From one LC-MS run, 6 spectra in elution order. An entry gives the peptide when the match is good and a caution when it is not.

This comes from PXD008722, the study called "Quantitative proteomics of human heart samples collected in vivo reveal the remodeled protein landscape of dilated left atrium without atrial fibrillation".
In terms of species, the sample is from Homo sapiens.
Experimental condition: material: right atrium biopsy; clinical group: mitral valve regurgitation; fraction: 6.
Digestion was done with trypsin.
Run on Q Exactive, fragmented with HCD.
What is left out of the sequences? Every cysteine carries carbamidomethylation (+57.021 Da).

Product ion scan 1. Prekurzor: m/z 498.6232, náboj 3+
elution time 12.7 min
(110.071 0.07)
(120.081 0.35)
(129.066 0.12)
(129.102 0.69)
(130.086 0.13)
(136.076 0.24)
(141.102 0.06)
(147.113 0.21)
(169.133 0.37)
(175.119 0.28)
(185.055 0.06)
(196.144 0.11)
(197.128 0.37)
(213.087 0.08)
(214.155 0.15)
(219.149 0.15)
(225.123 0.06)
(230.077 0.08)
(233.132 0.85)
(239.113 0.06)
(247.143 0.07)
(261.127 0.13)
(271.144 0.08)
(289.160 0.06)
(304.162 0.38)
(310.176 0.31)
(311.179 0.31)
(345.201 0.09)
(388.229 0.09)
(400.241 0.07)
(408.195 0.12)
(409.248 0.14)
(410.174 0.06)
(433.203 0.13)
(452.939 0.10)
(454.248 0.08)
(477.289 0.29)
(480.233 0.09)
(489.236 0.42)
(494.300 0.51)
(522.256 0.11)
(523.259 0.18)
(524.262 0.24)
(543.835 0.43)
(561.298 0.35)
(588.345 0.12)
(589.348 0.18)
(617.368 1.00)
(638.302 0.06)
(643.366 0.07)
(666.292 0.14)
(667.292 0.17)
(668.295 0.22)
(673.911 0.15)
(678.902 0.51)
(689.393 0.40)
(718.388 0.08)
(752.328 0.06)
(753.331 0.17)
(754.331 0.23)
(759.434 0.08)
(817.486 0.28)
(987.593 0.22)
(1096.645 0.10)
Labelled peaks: no ion series assigned
Match: unassigned
Observed mass: 1492.848 Da

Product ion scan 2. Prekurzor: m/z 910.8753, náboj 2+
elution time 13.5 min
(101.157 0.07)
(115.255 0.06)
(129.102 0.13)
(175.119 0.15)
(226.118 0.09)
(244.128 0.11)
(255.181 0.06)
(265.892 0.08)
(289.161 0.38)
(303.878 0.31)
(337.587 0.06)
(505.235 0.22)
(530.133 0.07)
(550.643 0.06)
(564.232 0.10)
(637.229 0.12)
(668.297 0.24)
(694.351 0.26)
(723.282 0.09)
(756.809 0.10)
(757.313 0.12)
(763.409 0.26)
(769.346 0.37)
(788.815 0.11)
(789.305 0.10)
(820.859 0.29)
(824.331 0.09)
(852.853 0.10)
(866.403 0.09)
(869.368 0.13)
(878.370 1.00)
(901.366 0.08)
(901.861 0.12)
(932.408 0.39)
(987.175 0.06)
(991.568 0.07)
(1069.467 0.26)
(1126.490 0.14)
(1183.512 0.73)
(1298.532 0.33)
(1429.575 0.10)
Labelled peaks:
175.119 y1+
289.161 y2+
505.235 y4+
668.297 y5+
769.346 y6+
932.408 y7+
1069.467 y8+
1126.490 y9+
1183.512 y10+
1298.532 y11+
1429.575 y12+
788.815 y13++
852.853 y14++
244.128 b2+
637.229 b5+
756.809 y13-CH4SO++
820.859 y14-CH4SO++
226.118 b2-H2O+
824.331 b8-CH4SO+
878.370 p-CH4SO++
901.366 p-H2O++
901.861 p-NH3++
757.313 y13-CH4SO++ M+1
Match: DKM(ox)MN(deam)GGHYTYSENR isolated at M+1
Match probability: 90%
Alternatives: -
Backbone bonds with an ion: 13 of 14; Observed mass: 1819.736 Da (M+1 peak); Residues whose order the peaks leave open: S12-E13

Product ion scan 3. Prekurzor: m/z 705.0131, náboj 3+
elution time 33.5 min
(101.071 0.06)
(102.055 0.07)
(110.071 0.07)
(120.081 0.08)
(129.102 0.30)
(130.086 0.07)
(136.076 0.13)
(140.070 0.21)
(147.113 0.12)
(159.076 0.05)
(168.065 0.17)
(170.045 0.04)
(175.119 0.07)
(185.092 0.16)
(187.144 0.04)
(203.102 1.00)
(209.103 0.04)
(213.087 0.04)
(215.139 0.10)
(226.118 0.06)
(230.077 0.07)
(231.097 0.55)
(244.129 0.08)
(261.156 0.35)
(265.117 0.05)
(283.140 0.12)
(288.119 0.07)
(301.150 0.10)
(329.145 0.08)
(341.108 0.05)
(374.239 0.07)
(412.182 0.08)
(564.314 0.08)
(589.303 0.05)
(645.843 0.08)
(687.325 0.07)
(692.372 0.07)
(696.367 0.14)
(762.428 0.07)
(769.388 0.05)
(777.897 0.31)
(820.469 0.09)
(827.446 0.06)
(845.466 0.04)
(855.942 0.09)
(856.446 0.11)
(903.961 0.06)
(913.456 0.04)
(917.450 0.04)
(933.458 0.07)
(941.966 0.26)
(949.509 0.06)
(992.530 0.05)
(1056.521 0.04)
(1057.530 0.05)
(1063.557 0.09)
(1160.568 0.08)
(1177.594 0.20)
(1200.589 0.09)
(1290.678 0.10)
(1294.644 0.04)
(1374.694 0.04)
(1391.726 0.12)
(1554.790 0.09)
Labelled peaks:
147.113 y1+
261.156 y2+
374.239 y3+
564.314 y4+
692.372 y5+
820.469 y6+
949.509 y7+
1063.557 y8+
1177.594 y9+
589.303 y9++
1290.678 y10+
645.843 y10++
1391.726 y11+
696.367 y11++
1554.790 y12+
777.897 y12++
855.942 y14++
913.456 y15++
941.966 y16++
231.097 b2+
288.119 b3+
129.102 y1-H2O+
130.086 y1-NH3+
244.129 y2-NH3+
1160.568 y9-NH3+
1374.694 y11-NH3+
769.388 y12-NH3++
933.458 y16-NH3++
213.087 b2-H2O+
203.102 a2+
187.144 int(TL-CO)
215.139 int(TL)
230.077 int(GDG)
265.117 int(YT)
329.145 int(GDGV)
101.071 imm. Q
102.055 imm. E
136.076 imm. Y
856.446 y14++ M+1
Match: TEGDGVYTLNNEKQW(kyn)INK
Match probability: 90%
Alternatives: -
Backbone bonds with an ion: 15 of 17; Observed mass: 2112.017 Da; Residues whose order the peaks leave open: T1-E2, G5-V6

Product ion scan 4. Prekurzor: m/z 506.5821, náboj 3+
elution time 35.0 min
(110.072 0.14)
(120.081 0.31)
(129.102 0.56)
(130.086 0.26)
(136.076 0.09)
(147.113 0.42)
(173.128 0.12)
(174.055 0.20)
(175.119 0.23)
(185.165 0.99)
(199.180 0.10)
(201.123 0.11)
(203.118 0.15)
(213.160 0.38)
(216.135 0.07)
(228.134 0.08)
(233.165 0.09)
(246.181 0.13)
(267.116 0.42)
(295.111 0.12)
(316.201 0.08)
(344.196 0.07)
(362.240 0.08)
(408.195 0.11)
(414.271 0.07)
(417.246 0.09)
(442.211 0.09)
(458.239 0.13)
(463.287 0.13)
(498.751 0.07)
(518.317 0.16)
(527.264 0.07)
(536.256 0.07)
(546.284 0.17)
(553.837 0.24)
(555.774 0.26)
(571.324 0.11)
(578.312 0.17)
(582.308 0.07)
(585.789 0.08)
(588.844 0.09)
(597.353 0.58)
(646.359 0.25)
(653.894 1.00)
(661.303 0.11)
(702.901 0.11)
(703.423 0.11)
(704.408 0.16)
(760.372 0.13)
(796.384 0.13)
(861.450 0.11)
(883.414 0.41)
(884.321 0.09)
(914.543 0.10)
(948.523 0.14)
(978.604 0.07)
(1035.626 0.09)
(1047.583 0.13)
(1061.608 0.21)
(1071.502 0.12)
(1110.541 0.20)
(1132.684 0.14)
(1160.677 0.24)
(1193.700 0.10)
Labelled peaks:
147.113 y1+
362.240 y3+
463.287 y4+
578.312 y5+
796.384 y6+
883.414 y7+
442.211 y7++
498.751 y8++
527.264 y9++
1110.541 y10+
555.774 y10++
295.111 b2+
408.195 b3+
129.102 y1-H2O+
130.086 y1-NH3+
344.196 b3-CH4SO+
458.239 b5-CH4SO+
571.324 b6-CH4SO+
267.116 a2+
228.134 int(IGG)
120.081 imm. F
Match: M(ox)FIGGLSW(diox)DTSKK
Match probability: 90%
Alternatives: -
Backbone bonds with an ion: 10 of 12; Observed mass: 1516.724 Da; Residues whose order the peaks leave open: M1-F2, S11-K12

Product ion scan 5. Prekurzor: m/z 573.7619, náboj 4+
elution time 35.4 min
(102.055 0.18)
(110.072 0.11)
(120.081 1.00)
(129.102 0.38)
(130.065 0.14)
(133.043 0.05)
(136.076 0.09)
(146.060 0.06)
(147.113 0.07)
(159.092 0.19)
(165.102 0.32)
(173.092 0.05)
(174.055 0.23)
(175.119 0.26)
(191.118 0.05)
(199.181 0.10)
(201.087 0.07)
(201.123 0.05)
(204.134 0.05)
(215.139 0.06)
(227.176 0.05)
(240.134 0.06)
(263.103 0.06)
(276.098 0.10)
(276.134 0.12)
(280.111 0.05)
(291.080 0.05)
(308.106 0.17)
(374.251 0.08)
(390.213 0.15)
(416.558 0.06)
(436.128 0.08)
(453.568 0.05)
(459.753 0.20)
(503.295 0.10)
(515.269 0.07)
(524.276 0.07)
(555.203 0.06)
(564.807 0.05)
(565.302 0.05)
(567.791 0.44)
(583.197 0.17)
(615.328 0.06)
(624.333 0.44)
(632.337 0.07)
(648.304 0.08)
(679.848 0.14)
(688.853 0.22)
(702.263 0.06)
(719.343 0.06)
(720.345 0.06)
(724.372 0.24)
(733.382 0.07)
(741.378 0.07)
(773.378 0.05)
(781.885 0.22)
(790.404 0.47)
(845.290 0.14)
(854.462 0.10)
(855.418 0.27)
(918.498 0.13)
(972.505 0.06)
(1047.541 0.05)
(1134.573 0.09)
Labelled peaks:
175.119 y1+
374.251 y3+
503.295 y4+
632.337 y5+
733.382 y6+
790.404 y7+
918.498 y8+
459.753 y8++
1047.541 y9+
524.276 y9++
1134.573 y10+
567.791 y10++
624.333 y11++
416.558 y11+++
688.853 y12++
724.372 y13++
781.885 y14++
855.418 y15++
308.106 b2+
583.197 b4+
845.290 b6+
773.378 y7-NH3+
515.269 y9-H2O++
615.328 y11-H2O++
679.848 y12-H2O++
280.111 a2+
555.203 a4+
173.092 int(AE-CO)
201.087 int(AE)
201.123 int(LS)
263.103 int(FD)
276.098 int(GW(diox))
436.128 int(CGW(diox))
102.055 imm. E
120.081 imm. F
133.043 imm. C(cam)
159.092 imm. W
Match: FCGW(diox)FDAELSEKGTEEAKR
Match probability: 90%
Alternatives: -
Backbone bonds with an ion: 15 of 18; Observed mass: 2291.018 Da; Residues whose order the peaks leave open: F1-C2, G3-W4, A17-K18

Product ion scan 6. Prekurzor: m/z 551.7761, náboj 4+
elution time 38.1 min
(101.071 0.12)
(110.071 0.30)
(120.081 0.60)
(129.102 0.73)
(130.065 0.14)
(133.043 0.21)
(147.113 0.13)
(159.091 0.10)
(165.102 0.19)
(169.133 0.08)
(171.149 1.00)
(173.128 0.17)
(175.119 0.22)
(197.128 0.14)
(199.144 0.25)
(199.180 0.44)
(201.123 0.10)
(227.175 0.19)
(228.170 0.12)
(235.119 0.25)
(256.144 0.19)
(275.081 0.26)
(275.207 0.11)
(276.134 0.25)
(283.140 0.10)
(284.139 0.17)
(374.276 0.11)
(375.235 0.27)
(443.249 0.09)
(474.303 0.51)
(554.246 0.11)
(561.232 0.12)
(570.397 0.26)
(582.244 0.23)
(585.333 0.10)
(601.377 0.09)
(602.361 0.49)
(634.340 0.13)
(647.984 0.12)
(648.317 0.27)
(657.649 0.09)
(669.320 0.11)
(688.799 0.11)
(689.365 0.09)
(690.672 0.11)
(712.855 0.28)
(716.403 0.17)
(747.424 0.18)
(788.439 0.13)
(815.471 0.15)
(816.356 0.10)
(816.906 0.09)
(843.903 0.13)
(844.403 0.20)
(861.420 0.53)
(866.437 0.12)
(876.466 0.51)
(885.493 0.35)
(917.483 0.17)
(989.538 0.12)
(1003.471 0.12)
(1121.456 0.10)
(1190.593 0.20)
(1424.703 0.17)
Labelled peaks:
175.119 y1+
375.235 y3+
474.303 y4+
602.361 y5+
788.439 y6+
885.493 y7+
443.249 y7++
1190.593 y9+
1424.703 y11+
712.855 y11++
816.906 y13++
866.437 y14++
1003.471 y17++
669.320 y17+++
199.144 b2+
585.333 y5-NH3+
171.149 a2+
228.170 a3+
275.081 int(GGC)
101.071 imm. Q
110.071 imm. H
133.043 imm. C(cam)
159.091 imm. W
Match: VVGGCVAHPHSW(diox)PWQVSLR
Match probability: 85%
Alternatives: something else [15%]
Backbone bonds with an ion: 11 of 18; Observed mass: 2203.075 Da; Residues whose order the peaks leave open: G3-C5, A7-H8, P9-H10, S11-W12, S17-L18